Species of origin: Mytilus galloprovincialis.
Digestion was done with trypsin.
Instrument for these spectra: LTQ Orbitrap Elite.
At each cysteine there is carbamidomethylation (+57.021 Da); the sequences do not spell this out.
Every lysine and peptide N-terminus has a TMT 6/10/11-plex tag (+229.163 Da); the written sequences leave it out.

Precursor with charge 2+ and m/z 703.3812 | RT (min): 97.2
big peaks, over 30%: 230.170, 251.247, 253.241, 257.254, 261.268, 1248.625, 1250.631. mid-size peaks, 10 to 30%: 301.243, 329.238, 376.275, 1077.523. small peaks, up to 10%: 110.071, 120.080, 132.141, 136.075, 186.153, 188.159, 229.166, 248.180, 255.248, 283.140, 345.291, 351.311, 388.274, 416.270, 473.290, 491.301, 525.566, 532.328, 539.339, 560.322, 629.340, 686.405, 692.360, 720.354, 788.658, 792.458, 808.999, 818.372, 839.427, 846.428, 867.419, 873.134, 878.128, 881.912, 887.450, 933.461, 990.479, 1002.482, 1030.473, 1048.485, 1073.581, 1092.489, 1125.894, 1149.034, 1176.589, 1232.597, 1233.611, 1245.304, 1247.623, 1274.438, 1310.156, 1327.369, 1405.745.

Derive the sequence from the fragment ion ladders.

The 2+ precursor ion, m/z 703.3812, has neutral mass 1404.748 Da.

y ions read from the C-terminal end; the starting point is water plus a proton (19.018):
y1 376.275: +357.257 = K(+229.16)
y2 539.339: +163.064 = Y
y3 686.405: +147.066 = F
y4 846.428: +160.023 = C(+57.02)
y5 933.461: +87.033 = S
y6 990.479: +57.018 = G
y7 1077.523: +87.044 = S
Final y -> MH+: 328.23 = V with the terminal +229.16

b series, read from the N-terminus, starting from a proton (1.007):
b1 329.238: +328.231 = V with the terminal +229.16
b2 416.270: +87.032 = S
b3 473.290: +57.020 = G
b4 560.322: +87.032 = S
b5 720.354: +160.032 = C(+57.02)
b6 867.419: +147.065 = F
b7 1030.473: +163.054 = Y
What is left from the last b ion to MH+ less water: 357.27 = K(+229.16)

The peptide assignment is VSGSCFYK, for which the calculated mass is 1404.748 Da.

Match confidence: 0.99
Labelled peaks: 230.17 = intact tag; 1077.52 = y7; 301.24 = a1; 376.28 = y1; 329.24 = b1; 720.35 = b5; 867.42 = b6; 839.43 = a6; 686.41 = y3; 539.34 = y2; 692.36 = a5; 846.43 = y4; 1002.48 = a7; 416.27 = b2; 1030.47 = b7; 532.33 = a4; 560.32 = b4; 990.48 = y6; 1405.75 = precursor; 120.08 = immonium F; 933.46 = y5; 473.29 = b3; 388.27 = a2; 136.08 = immonium Y